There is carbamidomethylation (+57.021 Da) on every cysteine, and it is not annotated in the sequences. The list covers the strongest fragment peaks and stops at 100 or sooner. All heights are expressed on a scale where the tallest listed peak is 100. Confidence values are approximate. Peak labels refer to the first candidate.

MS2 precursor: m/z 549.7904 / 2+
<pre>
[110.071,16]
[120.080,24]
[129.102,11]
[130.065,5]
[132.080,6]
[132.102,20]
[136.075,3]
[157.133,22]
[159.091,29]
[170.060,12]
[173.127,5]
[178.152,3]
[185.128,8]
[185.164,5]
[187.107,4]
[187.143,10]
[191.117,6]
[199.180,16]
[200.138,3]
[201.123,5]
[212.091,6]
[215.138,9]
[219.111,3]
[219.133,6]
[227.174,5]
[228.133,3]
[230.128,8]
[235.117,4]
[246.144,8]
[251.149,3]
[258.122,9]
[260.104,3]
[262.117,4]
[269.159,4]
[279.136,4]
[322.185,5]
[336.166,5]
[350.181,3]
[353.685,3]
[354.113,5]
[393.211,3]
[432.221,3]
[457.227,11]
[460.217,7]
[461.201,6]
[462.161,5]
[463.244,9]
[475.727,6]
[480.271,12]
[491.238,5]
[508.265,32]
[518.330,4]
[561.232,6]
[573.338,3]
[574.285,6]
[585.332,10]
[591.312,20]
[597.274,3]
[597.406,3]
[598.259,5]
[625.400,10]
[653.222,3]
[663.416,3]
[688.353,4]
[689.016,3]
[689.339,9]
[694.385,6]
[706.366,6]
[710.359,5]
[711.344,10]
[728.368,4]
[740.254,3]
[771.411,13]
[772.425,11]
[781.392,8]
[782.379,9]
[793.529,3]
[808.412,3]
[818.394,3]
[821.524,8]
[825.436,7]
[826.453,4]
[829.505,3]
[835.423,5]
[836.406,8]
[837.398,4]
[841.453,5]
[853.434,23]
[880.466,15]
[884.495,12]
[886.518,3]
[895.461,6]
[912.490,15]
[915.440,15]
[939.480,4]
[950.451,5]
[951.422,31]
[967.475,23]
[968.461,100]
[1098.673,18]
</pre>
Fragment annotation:
132.102  y1
246.144  y2
393.211  y3
591.312  y5
728.368  y6
841.453  y7
912.490  y8
258.122  b2
508.265  b4
706.366  b6
353.685  b6^2+
853.434  b7
967.475  b8
228.133  y2-H2O
574.285  y5-NH3
710.359  y6-H2O
711.344  y6-NH3
895.461  y8-NH3
688.353  b6-H2O
835.423  b7-H2O
950.451  b8-NH3
475.727  b8-NH3^2+
230.128  a2
480.271  a4
825.436  a7
939.480  a8
322.185  int(AIH)
336.166  int(HPT)
460.217  int(PTFN)
110.071  imm. H
120.080  imm. F
159.091  imm. W
Proposed sequence: WAIHPTFNL
Assignment confidence: 0.99
Chemical formula: C54H75N13O12
Monoisotopic mass: 1097.5658 Da
Backbone bonds with an ion: 7 of 8

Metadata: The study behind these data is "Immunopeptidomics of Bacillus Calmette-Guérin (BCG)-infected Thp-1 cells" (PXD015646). Sample details: organism: Homo sapiens infected with Mycobacterium bovis BCG; strain: THP-1; material: macrophage-like cells (PMA-differentiated); treatment: infection with BCG-GFP; extract: HLA class I-bound peptides (W6/32 immunoprecipitation); fraction: pooled even HPLC fractions. No protease was used to prepare these peptides. What were the spectra measured on? Orbitrap Fusion Lumos.